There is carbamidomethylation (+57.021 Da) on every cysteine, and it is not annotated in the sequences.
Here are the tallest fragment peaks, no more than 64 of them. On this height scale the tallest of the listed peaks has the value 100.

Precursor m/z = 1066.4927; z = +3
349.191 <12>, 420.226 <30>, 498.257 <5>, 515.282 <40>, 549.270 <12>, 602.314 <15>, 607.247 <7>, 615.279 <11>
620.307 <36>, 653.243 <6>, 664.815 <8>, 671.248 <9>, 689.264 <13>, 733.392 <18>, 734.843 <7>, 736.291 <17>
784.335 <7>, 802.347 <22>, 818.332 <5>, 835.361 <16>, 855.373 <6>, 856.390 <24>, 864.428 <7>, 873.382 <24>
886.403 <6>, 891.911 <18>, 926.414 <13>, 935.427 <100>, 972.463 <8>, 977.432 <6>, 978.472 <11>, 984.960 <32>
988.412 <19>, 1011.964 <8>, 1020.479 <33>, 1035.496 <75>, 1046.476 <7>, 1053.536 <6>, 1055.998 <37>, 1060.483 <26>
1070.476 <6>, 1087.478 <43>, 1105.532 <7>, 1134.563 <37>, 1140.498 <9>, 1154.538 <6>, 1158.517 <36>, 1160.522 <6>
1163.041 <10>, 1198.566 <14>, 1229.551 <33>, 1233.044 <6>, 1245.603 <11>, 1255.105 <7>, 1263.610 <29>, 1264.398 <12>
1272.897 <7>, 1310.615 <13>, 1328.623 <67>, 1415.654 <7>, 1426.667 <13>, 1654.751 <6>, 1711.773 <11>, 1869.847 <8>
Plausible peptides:
* EVEDSELADVAAVSAGNNYEVGNMIAEAMAK 0.99
Modified residues: none
Cleavages seen: 22 of 30
Stretches of unproven order: E1-E6, M29-K31
Peak labels: y18^2 935.427, y10 1035.496, b13 1328.623, b10 1087.478, y11 1134.563, y21^2 1055.998, y6 620.307, b11 1158.517, y20^2 1020.479, b12 1229.551, y19^2 984.960, y4 420.226, y12 1263.610, prec-18^3 1060.483, y16^2 856.390, b8 873.382, b7 802.347, b9 988.412, y17^2 891.911, y7 733.392, y24^2 1198.566, y18-18^2 926.414, y13 1426.667, b6 689.264, b13-18 1310.615, y5 549.270, y3 349.191, y9 978.472, y16 1711.773, y12-18 1245.603, y23^2 1163.041, b6-18 671.248, b11-18 1140.498, y18 1869.847, y20-17^2 1011.964, y22^2 1105.532, y8 864.428, b14 1415.654, y25^2 1255.105, b7-18 784.335, y23-17^2 1154.538, b8-18 855.373, y15 1654.751

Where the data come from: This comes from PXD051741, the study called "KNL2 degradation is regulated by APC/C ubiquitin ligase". Species: Arabidopsis thaliana. Protease used: trypsin. MS/MS acquired on maXis.